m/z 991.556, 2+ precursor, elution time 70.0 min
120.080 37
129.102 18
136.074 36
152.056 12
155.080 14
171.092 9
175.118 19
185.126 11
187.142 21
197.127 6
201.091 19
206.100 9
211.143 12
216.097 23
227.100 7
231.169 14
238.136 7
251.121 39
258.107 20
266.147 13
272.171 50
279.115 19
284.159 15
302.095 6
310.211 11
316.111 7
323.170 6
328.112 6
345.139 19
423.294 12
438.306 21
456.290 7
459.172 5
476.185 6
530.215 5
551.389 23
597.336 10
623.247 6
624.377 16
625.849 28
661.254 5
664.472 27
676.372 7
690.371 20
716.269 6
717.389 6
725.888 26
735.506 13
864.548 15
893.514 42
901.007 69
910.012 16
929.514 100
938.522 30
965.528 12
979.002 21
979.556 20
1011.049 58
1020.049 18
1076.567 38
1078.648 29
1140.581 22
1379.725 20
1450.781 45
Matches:
#1 KPLVIIAEDVDGEALSTLV: 99%
Modifications: none; Formula: C89H152N20O30; Calculated monoisotopic mass: 1981.0983 Da; Matched intensity: 27%; Cleavages seen: 11 of 18; Source protein: 60 kDa heat shock protein, mitochondrial (HSPD1, P10809); Position in protein: 269-287; Taxon: Homo sapiens; Specificity: one end was not made by the enzyme; Residues the ladder does not order: K1-V4, D9-V10, L15-T17, L18-V19
Ion assignments: 231.17 y2, 258.11 int(GEA), 302.10 int(DGE), 310.21 int(PLV), 316.11 int(AED), 423.29 int(PLVI), 438.31 b4, 459.17 int(EDVD), 551.39 b5, 597.34 b11 2+, 625.85 b12 2+, 664.47 b6, 690.37 b13 2+, 725.89 b14 2+, 735.51 b7, 864.55 b8, 1078.65 b10, 1379.73 b13, 1450.78 b14

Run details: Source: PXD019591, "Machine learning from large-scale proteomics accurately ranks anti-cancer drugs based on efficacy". Origin (species): Homo sapiens. Urea lysis, trypsin digestion, Oasis HLB desalting, TiO2 phosphopeptide enrichment; LC-MS/MS on Dionex UltiMate 3000 with Q Exactive Plus, 60 min gradient, data-dependent HCD acquisition. Recorded for this sample: material: cancer cell line. The proteins had been digested by trypsin. The data come from Q Exactive Plus.